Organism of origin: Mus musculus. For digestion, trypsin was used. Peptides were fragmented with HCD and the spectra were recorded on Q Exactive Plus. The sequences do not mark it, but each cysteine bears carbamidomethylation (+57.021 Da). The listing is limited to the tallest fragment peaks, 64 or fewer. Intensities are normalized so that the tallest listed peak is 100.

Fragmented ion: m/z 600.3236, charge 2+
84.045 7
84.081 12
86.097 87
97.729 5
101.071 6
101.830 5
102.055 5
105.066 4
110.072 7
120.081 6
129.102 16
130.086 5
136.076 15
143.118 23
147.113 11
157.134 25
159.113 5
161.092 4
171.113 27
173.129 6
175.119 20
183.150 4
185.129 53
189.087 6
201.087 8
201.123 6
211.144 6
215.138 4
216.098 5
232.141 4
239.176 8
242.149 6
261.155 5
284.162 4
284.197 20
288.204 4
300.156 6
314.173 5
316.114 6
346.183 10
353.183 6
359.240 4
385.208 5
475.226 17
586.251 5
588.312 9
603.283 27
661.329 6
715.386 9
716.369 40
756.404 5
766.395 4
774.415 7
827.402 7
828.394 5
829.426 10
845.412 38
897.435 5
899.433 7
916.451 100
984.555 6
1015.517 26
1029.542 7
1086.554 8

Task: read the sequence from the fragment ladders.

Precursor m/z 600.3236 at 2+ works out to 1198.633 Da neutral mass.

y ladder (C-terminus first), start = water + proton (19.018):
y1 175.119: +156.101 = R
y2 232.141: +57.022 = G
y3 346.183: +114.042 = N
y4 475.226: +129.043 = E
y5 603.283: +128.057 = Q
y6 716.369: +113.086 = L/I
y7 845.412: +129.043 = E
y8 916.451: +71.039 = A
y9 1015.517: +99.066 = V
y10 1086.554: +71.037 = A
Remainder from the last y ion to MH+: 113.09 = L/I

In the b series, reading runs from the N-terminus and begins at a proton (1.007):
b2 185.129: +184.122 = possibly A + L/I
b3 284.197: +99.068 = V

Matched peptide: LAVAELQENGR. Calculated mass: 1198.631 Da. Telling L from I takes more than these masses.

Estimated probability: 99%
Ions assigned: 916.45 y8 | 86.10 imm L/I | 185.13 b2 | 716.37 y6 | 845.41 y7 | 603.28 y5 | 171.11 int(AV) | 1015.52 y9 | 157.13 a2 | 143.12 int(AV-28) | 284.20 b3 | 175.12 y1 | 475.23 y4 | 346.18 y3 | 1086.55 y10 | 201.09 int(AE) | 827.40 y7-18 | 84.05 imm E-18 | 300.16 int(VAE) | 101.07 imm Q | 242.15 int(LQ) | 102.06 imm E | 314.17 int(AEL) | 232.14 y2